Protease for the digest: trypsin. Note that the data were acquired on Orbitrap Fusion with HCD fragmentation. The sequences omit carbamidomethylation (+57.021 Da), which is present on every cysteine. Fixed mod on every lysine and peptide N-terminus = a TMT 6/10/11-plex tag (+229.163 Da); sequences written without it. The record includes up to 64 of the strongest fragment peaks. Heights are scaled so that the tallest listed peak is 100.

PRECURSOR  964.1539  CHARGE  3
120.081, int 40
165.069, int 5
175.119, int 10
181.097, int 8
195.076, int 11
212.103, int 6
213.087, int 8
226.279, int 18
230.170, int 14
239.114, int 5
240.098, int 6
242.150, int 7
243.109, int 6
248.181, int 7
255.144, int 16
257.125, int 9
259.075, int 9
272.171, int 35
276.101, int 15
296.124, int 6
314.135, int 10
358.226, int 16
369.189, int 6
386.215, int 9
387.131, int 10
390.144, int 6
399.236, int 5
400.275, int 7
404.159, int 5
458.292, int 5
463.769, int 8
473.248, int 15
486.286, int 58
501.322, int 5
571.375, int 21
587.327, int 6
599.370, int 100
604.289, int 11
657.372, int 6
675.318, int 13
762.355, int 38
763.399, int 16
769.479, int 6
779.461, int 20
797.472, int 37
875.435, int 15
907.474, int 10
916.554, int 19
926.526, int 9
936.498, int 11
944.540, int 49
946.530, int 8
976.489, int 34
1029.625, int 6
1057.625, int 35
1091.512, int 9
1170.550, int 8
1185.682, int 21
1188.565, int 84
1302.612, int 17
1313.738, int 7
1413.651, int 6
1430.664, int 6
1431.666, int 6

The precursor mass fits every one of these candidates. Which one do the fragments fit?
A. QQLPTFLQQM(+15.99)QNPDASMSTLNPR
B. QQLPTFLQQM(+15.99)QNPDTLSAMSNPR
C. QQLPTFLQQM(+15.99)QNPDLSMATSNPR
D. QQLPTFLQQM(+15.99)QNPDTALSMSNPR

Candidate B, QQLPTFLQQM(+15.99)QNPDTLSAMSNPR.

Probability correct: 99%
Peak labels: 120.081 [imm. F], 175.119 [y1], 212.103 [int. NP], 213.087 [int. PD], 230.170 [cleaved tag], 242.150 [int. QL], 243.109 [int. QN], 255.144 [y2-17], 257.125 [int. QQ], 272.171 [y2], 276.101 [int. QM(+15.99)], 296.124 [int. PDT-18], 314.135 [int. PDT], 358.226 [b1], 369.189 [y3-17], 386.215 [y3], 390.144 [int. M(+15.99)QN], 404.159 [int. QQM(+15.99)], 458.292 [a2], 473.248 [y4], 486.286 [b2], 571.375 [a3], 599.370 [b3], 604.289 [y5], 675.318 [y6], 762.355 [y7], 769.479 [a5], 779.461 [b5-18], 797.472 [b5], 875.435 [y8], 926.526 [b6-18], 944.540 [b6], 976.489 [y9], 1029.625 [a7], 1057.625 [b7], 1091.512 [y10], 1170.550 [y11-18], 1185.682 [b8], 1188.565 [y11], 1302.612 [y12], 1313.738 [b9], 1413.651 [y13-17], 1430.664 [y13], 1431.666 [y13 iso1]